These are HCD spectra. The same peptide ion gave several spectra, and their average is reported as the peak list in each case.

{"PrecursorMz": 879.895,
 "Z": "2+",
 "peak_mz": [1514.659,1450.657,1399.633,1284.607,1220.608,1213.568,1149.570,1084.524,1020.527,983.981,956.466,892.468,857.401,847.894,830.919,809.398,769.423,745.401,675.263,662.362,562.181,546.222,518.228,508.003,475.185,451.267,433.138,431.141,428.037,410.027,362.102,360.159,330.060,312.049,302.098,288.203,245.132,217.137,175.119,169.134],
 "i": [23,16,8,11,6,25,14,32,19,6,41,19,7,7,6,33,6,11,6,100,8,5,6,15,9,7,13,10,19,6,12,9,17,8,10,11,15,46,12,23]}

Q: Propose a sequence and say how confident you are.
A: IMDDAEQFM(ox)PNYLR, 99%

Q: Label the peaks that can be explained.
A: y1 175.119; y2 288.203; y3 451.267; y5 662.362; y6 809.398; y7 956.466; y8 1084.524; y9 1213.568; y10 1284.607; y11 1399.633; y12 1514.659; b2 245.132; b3 360.159; b4 475.185; b5 546.222; b6 675.263; y6-CH4SO 745.401; y7-CH4SO 892.468; y8-CH4SO 1020.527; y9-CH4SO 1149.570; y10-CH4SO 1220.608; y12-CH4SO 1450.657; a2 217.137; a5 518.228; parent-CH4SO++ 847.894; int DDA 302.098; int MDD 362.102; int DDAE 431.141; int MDDA 433.138

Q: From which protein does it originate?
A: Chaperone protein HtpG (htpG, P0A6Z3), residues 306 to 319.

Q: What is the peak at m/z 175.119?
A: Ion: y1. m/z: 175.119. Corresponds to the last residue (R), charge 1+.

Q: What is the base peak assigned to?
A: What appears at m/z 662.362 is y5, namely the last 5 residues (PNYLR), charge 1+.

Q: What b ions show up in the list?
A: b2, b3, b4, b5 and b6.